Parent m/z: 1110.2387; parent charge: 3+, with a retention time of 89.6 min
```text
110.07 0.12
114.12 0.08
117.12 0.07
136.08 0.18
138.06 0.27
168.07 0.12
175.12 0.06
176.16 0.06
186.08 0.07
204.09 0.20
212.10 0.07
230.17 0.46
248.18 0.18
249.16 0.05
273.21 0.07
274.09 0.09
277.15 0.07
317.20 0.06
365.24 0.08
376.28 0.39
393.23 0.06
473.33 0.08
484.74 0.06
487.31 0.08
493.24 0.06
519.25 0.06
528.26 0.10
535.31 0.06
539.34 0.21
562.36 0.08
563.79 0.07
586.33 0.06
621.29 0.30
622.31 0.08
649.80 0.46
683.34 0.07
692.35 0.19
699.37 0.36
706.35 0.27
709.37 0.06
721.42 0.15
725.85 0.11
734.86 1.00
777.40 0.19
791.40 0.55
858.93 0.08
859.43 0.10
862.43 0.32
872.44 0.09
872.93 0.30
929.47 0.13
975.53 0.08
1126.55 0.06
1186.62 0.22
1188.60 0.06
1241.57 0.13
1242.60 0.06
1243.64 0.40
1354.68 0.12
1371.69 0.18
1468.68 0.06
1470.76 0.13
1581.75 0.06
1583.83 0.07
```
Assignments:
immonium H	110.07
immonium Y	136.08
int. PN	212.10
whole tag	230.17
int. LY-CO	249.16
int. LY	277.15
b1	317.20
y1	376.28
b7++	484.74
b3	487.31
b8-H2O++	519.25
b8++	528.26
y2	539.34
b9++	563.79
b10++	621.29
y8++	622.31
b11++	649.80
y3	699.37
b12++	706.35
b5	721.42
b13-H2O++	725.85
b13++	734.86
b14++	791.40
y4	862.43
b15++	872.93
b16++	929.47
y5	975.53
b9	1126.55
y7	1186.62
b10	1241.57
y8	1243.64
y9-NH3	1354.68
y9	1371.69
y10	1470.76
y11	1583.83
Putative IDs:
1. (tmt)-SLGPHSC(cam)SAN(deam)GLGLYLVQGPNLYC(cam)YK(tmt) picked at isotope +1	90%
Modifications: a TMT 6/10/11-plex tag on the N-terminus, carbamidomethylation on C7, deamidation on N10, carbamidomethylation on C24 and a TMT 6/10/11-plex tag on K26
Chemical formula: C143[13C]8H233N35[15N]2O43S2
Cleavages seen: 21 of 25
Residues the ladder does not order: L2-G3, P4-H5, S6-C7, P20-N21

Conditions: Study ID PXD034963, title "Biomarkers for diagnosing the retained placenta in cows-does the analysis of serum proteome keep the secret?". Species of origin: Bos taurus. The sample: material: serum; time: 12-24 h after calving; mixed groups: retained placenta and physiologic puerperium samples plus pooled internal standard. The proteins underwent trypsin digestion. Analysis was carried out on Q Exactive.